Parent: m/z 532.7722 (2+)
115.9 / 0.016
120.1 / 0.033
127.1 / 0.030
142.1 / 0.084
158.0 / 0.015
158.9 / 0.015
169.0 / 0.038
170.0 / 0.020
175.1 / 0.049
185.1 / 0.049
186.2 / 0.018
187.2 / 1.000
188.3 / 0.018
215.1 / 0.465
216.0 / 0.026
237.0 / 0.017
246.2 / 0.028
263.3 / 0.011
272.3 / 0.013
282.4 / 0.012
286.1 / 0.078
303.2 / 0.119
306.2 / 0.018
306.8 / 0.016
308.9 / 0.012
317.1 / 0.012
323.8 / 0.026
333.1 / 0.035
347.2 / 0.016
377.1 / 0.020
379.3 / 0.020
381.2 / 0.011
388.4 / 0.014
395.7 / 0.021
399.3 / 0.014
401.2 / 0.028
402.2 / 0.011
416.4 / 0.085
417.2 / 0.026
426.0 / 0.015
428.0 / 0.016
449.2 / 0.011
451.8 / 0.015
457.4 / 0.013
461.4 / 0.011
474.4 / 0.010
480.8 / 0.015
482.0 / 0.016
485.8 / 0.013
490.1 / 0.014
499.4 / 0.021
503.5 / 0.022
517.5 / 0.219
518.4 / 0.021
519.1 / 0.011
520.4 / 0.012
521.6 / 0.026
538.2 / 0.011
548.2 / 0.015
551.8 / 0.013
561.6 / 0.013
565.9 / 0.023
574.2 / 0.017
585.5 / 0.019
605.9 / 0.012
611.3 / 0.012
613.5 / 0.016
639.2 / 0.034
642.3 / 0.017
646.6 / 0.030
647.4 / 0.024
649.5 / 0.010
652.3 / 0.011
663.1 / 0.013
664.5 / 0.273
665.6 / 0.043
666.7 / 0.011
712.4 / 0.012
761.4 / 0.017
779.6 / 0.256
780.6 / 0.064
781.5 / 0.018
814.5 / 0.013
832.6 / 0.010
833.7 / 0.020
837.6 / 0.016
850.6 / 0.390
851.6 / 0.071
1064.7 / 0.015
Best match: DVADFTLGAR
Conf.: high
Could also be: nothing close
PTMs: none; Monoisotopic mass: 1063.5298 Da; Precursor error: +0.0 ppm; Matched intensity: 71%; From protein: Probable cytosol aminopeptidase (pepA, A9VXD6); Protein positions: 124-133; Neutral mass: 1063.530 Da
Peak annotations: F immonium = 120.1; y1 = 175.1; a2 = 187.2; b2 = 215.1; y2 = 246.2; y3 = 303.2; b4 = 401.2; y4 = 416.4; y4 isotope = 417.2; y5-H2O = 499.4; y5 = 517.5; y5 isotope = 518.4; y6-H2O = 646.6; y6 = 664.5; y6 isotope = 665.6; y7 = 779.6; y7 isotope = 780.6; y8 = 850.6; y8 isotope = 851.6

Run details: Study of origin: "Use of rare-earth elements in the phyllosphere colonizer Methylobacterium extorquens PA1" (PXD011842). The sample was obtained from Methylorubrum extorquens PA1. Experimental condition: strain: PA1; material: bacterial cells. Enzymatic digestion was performed using trypsin. Instrument: Orbitrap Fusion (fragmentation by HCD). Expect fragment mass errors of up to 0.5 m/z.